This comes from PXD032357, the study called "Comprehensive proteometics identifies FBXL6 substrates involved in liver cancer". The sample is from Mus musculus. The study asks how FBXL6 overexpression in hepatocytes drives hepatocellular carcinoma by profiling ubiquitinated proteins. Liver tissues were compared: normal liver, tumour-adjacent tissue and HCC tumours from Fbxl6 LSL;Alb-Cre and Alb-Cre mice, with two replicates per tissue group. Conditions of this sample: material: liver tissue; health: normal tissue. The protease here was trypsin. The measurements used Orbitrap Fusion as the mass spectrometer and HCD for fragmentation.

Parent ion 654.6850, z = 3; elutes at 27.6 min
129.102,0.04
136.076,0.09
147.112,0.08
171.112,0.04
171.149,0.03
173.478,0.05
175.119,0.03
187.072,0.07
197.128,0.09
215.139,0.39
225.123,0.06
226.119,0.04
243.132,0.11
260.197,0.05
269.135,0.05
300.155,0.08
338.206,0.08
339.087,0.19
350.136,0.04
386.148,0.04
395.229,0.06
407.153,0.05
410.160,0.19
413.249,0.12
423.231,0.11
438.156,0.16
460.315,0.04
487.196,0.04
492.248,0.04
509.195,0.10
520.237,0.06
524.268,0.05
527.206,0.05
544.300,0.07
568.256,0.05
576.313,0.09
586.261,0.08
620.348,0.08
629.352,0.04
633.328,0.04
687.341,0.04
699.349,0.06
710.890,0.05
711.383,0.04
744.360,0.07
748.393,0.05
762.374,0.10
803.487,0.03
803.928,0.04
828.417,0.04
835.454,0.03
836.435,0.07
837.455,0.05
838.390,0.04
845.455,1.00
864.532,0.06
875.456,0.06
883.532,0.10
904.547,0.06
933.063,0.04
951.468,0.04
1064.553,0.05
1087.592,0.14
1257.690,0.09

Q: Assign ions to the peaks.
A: y1 +K 147.112 | y2 +I 260.197 | y4 +TV 460.315 | y5 +C[Carbamidomethyl] 620.348 | y6 +Q 748.393 | y7 +P 845.455 | y7(2+) 423.231 | y8 +K[GG] 1087.592 | y8(2+) 544.300 | y10 +GL 1257.690 | y10(2+) 629.352 | y11(2+) +Y 710.890 | y13(2+) +GE 803.928 | b2 +EL 243.132 | b7 762.374 | b8 +L 875.456 | y1-18 129.102 | y7-17 828.417 | b2-18 225.123 | b3-18 338.206 | b4-18 395.229 | b5-18 524.268 | b6-18 687.341 | b7-18 744.360 | a2 215.139 | int(LG) 171.112 | int(GE) 187.072 | int(PQ) 226.119 | int(LGE) 300.155 | int(GEY) 350.136 | int(PQC[Carbamidomethyl]) 386.148 | int(GLK[GG]) 413.249 | int(PQC[Carbamidomethyl]T) 487.196 | int(YGLK[GG]) 576.313 | int(PQC[Carbamidomethyl]TV) 586.261 | int(PQC[Carbamidomethyl]TVI) 699.349 | imm Y 136.076

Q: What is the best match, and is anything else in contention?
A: ELLGEYGLK[GG]PQC[Carbamidomethyl]TVIK
P(correct): 0.99

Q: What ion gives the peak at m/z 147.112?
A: m/z 147.112 is assigned as y1, that is, the last residue (K), charge 1+.

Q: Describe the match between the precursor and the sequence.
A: Against the calculated m/z of 654.6837, the error is +2.0 ppm.